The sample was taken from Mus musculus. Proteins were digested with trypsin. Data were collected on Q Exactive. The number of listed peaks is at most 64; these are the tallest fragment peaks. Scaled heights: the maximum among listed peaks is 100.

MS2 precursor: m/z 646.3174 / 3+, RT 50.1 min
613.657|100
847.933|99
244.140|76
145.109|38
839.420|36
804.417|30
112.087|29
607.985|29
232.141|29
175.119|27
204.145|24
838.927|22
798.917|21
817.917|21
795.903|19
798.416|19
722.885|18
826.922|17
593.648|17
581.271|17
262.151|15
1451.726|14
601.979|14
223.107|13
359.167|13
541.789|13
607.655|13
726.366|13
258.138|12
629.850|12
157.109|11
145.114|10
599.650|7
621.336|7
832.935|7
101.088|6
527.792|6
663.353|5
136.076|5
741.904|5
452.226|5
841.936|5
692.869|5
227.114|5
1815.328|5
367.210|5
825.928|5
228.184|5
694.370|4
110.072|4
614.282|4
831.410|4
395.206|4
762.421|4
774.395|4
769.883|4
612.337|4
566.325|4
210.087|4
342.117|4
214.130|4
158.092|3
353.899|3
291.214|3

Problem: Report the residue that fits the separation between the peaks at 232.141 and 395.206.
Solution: The step is 163.065; tyrosine (Y) has residue mass 163.063 and matches it.

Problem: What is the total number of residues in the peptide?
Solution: 13 residues in total.

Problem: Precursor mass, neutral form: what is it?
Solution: 1935.930 Da; that is (m/z − 1.00728) times 3.

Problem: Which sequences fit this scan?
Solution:
1. (itraq4)-SYGEQTK(itraq4)IERDS(ph)R (firm)

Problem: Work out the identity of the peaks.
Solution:
m/z 613.657: parent-H3PO4+++
m/z 244.140: y2-H3PO4
m/z 145.109: intact tag
m/z 804.417: y12-H3PO4++
m/z 112.087: imm. R-NH3
m/z 232.141: b1
m/z 175.119: y1
m/z 204.145: a1
m/z 798.917: b11++ isotope
m/z 798.416: b11++
m/z 722.885: y11-H3PO4++
m/z 581.271: b4
m/z 359.167: y3-H3PO4
m/z 541.789: b7++
m/z 258.138: y4-H3PO4++
m/z 629.850: y9-H3PO4++
m/z 157.109: y1-H2O
m/z 832.935: b12-H3PO4++
m/z 136.076: imm. Y
m/z 452.226: b3
m/z 367.210: a2
m/z 694.370: y10-H3PO4++
m/z 395.206: b2
m/z 342.117: y2
m/z 158.092: y1-NH3